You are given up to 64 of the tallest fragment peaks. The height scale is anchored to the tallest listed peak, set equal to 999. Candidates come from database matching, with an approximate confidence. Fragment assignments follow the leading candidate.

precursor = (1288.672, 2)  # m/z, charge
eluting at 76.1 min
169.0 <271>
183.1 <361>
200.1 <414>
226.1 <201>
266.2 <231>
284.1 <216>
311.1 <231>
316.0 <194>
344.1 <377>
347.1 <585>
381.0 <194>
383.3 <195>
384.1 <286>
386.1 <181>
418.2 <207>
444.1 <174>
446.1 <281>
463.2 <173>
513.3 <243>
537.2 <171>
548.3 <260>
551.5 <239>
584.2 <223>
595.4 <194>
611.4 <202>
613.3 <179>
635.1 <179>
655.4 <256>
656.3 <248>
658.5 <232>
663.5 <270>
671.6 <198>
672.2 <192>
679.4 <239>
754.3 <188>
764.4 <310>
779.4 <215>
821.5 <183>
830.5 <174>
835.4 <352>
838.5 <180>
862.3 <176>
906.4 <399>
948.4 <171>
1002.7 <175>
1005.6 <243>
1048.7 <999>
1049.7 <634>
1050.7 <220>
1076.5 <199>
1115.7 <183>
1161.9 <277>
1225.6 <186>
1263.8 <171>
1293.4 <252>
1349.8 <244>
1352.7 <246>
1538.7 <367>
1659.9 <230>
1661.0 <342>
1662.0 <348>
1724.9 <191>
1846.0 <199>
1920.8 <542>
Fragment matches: 548.3 -> y4, 663.5 -> y5, 764.4 -> y6, 835.4 -> y7, 906.4 -> y8, 1005.6 -> y9, 1076.5 -> y10, 1352.7 -> y12, 1538.7 -> y14, 1724.9 -> y16, 1920.8 -> y18, 1115.7 -> y21²⁺, 200.1 -> b2, 347.1 -> b3, 446.1 -> b4, 183.1 -> b2-NH3, 418.2 -> a4
Proposed sequence: AQFVPLPVSVSVEFAVAATDC[+57.0215]IAK[+57.0215]
ID confidence: very low, 25%
Other candidates: AQFVPLPVSVSVEFAVAATD[+57.0215]C[+57.0215]IAK - very low, 25%
The doubt is over which residue is modified.
Precursor neutral mass: 2575.329 Da

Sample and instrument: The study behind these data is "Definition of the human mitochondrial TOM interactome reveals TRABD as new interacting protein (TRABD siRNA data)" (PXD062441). Species: Homo sapiens. Conditions of this sample: strain: HEK293 Flp-In T-REx; material: whole cell lysate; medium: SILAC DMEM high glucose with 10% dialyzed FBS; time: 72 h after siRNA transfection; silac mix: TRABD siRNA versus non-targeting siRNA. Protein digestion was performed with trypsin. The instrument was Orbitrap Ascend, and the fragmentation method was HCD. Fragment m/z values are accurate only to about 0.5.